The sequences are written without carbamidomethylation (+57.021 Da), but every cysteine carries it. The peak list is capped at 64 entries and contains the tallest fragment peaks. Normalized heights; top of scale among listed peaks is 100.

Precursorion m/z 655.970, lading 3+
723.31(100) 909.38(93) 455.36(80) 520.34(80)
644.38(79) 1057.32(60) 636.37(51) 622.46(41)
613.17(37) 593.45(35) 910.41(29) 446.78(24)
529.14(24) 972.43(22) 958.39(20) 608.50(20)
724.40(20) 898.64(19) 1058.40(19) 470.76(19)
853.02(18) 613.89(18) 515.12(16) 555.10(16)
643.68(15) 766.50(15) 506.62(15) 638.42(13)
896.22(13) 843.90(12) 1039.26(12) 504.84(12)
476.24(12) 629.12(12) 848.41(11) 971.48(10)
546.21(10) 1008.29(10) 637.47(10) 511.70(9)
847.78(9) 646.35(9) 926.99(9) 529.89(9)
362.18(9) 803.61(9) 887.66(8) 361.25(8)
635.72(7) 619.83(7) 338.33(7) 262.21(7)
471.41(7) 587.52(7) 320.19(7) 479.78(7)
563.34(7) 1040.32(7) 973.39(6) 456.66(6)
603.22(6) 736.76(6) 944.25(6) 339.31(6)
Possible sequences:
* LGTYSGHNGAVWSCDVSR: near certain
Calculated monoisotopic mass: 1964.8799 Da | Explained intensity: 55% | From protein: Eukaryotic translation initiation factor 3 subunit I (Os05g0256000, Q0DJM3) | Position in protein: 45-62
Explained peaks: 262.21 -> y2; 361.25 -> y3; 362.18 -> y6 2+; 455.36 -> y7 2+; 470.76 -> b10-H2O 2+; 476.24 -> y4; 479.78 -> b10 2+; 504.84 -> y8 2+; 520.34 -> b11-H2O 2+; 529.14 -> b11 2+; 622.46 -> b12 2+; 636.37 -> y5; 637.47 -> y5 M+1; 723.31 -> y6; 724.40 -> y6 M+1; 736.76 -> b14-H2O 2+; 766.50 -> y14 2+; 803.61 -> b15 2+; 843.90 -> b16-H2O 2+; 847.78 -> y15 2+; 853.02 -> b16 2+; 898.64 -> y16 2+; 909.38 -> y7; 910.41 -> y7 M+1; 926.99 -> y17 2+; 958.39 -> b10

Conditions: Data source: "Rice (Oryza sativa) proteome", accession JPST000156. The sample was prepared from Oryza sativa. Experimental condition: material: undifferentiated cultured cells; extract: tryptic digest; fraction: IEF fraction 5. The protease used was trypsin. The mass spectrometer was LTQ Orbitrap. Fragments were measured at unit resolution, so match them within 0.5 m/z.